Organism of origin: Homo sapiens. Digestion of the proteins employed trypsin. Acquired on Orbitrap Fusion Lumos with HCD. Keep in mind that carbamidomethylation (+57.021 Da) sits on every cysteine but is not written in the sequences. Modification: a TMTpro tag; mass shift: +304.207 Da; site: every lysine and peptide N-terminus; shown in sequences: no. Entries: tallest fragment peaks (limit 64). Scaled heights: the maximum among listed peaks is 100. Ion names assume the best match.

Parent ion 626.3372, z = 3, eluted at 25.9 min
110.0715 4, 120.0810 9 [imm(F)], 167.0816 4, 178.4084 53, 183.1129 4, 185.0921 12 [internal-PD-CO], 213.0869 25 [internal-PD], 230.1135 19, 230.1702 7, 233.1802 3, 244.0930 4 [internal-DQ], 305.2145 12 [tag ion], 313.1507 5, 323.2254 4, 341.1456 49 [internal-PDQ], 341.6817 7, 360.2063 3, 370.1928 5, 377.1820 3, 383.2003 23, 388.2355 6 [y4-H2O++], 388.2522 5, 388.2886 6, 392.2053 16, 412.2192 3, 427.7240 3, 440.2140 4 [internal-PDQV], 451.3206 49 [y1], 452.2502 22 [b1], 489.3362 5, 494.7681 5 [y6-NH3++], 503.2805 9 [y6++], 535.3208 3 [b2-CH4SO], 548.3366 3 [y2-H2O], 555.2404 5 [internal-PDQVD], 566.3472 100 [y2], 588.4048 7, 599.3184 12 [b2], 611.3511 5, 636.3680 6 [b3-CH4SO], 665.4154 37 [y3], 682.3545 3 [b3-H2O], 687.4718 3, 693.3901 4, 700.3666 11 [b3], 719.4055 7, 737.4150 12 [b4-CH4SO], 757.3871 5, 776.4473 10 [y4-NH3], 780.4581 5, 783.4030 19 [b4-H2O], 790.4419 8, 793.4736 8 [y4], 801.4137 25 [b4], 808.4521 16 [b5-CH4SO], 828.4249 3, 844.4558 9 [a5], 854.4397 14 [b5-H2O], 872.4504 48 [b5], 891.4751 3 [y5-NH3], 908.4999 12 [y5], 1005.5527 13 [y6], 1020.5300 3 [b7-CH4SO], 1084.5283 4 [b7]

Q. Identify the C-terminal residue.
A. K = lysine.

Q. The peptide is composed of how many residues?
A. 11 residues long.

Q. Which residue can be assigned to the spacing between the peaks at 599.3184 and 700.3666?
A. gap=101.0482; residue=threonine (T); residue mass=101.0477

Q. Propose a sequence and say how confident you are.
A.
1) M[Oxidation]FTTAPDQVDK, 0.99